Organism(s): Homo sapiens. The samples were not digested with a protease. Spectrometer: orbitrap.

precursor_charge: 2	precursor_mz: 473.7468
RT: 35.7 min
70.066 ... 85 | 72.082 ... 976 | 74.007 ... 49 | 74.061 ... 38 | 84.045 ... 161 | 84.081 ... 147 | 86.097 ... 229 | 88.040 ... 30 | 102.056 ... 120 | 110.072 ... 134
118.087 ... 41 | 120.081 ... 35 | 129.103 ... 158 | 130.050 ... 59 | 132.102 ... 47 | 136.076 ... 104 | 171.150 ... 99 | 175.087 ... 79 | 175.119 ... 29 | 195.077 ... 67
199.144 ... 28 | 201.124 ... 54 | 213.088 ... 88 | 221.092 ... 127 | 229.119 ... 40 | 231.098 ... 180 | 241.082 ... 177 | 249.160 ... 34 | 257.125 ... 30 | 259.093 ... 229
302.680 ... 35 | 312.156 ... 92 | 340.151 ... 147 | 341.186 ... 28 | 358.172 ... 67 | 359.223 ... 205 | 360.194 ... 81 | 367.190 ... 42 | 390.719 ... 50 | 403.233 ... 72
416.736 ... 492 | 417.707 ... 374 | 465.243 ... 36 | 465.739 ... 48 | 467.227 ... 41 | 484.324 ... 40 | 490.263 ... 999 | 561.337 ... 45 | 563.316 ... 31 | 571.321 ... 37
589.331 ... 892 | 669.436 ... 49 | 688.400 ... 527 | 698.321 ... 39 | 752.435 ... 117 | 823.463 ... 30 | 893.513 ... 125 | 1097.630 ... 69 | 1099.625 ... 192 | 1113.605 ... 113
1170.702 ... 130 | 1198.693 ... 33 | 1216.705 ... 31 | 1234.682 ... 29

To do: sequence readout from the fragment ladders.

Converting the precursor at m/z 473.7468 (2+) to neutral mass gives 945.479 Da.

Stepping through the y ions from the C-terminus, beginning from water plus a proton (19.018):
y1 118.087: +99.069 = V
y3 403.233: +285.146 = a gap that could be E + R, or V + W
y4 490.263: +87.030 = S
y5 589.331: +99.068 = V
y6 688.400: +99.069 = V
Delta mass, final y ion to intact peptide (MH+): 258.09 = tentatively E + E

Combined: <258.09>VVS<285.146>V. These steps give only the mass of each gap.

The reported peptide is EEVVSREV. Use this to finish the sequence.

EE accounts for the 258.09 gap (calc. 258.085).
RE accounts for the 285.146 gap (calc. 285.144).
Total: 945.477 Da calculated, 945.479 Da from the precursor.

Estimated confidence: almost certain, 99%
Peak identities: 490.263 y4 | 72.082 immonium V | 589.331 y5 | 688.400 y6 | 259.093 b2 | 231.098 a2 | 241.082 b2-H2O | 84.045 immonium E-H2O | 340.151 b3-H2O | 102.056 a1 | 171.150 internal VV-CO | 403.233 y3 | 118.087 y1 | 229.119 y2-H2O | 571.321 y5-H2O | 199.144 internal VV